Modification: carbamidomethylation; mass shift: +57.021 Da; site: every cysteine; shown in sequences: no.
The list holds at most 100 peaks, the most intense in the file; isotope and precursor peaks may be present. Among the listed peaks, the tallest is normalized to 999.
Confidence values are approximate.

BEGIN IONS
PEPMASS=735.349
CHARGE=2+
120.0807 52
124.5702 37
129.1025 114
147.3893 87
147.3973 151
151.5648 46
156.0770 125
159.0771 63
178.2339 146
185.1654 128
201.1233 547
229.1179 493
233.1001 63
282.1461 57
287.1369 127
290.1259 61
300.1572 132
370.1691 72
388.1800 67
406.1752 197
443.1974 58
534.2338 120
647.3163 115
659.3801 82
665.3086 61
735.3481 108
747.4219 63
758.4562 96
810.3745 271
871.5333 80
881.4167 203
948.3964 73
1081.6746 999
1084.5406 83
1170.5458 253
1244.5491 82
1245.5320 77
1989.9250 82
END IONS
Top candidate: DLASTTAYLQSYH
How sure: confident, 99%
Mods: none | Elemental formula: C65H96N16O23 | Calculated mass: 1468.6834 Da | Share of listed intensity explained: 47% | Bond coverage: 8 of 12 | Source protein: Aminopeptidase (LOC113501529, A0A7E5WDK4) | Position in protein: 937-949 | Measured neutral mass: 1468.683 Da | Residues the ladder does not order: D1-L2, S4-T6, S11-Y12
Matched peaks:
156.0770  y1
159.0771  int. AS
201.1233  a2
229.1179  b2
282.1461  b3-H2O
300.1572  b3
406.1752  y3
534.2338  y4
647.3163  y5
735.3481  parent²⁺
810.3745  y6
881.4167  y7
1170.5458  y10

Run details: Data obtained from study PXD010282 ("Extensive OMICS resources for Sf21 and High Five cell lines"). Organisms in this study: Spodoptera frugiperda and Trichoplusia ni. Protein cleavage by trypsin. The software merged each recognised isotope cluster into one peak at charge 1.